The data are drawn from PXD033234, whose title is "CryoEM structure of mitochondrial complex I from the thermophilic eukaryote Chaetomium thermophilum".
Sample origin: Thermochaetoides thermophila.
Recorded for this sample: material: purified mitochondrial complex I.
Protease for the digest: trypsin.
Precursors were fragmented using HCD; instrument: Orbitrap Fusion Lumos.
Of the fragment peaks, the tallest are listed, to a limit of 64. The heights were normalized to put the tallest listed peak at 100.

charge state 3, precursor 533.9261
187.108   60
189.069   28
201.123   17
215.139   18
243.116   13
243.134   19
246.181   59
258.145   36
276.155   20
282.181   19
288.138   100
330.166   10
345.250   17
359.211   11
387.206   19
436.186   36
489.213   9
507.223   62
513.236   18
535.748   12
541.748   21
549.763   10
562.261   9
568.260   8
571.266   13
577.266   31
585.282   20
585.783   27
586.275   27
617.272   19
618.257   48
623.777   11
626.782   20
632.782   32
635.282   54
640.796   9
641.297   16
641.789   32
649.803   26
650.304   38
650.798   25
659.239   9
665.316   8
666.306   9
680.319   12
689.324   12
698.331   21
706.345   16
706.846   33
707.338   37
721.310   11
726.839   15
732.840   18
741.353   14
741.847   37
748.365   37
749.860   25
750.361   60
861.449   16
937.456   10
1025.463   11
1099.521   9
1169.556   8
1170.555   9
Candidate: unidentified
Observed mass: 1598.756 Da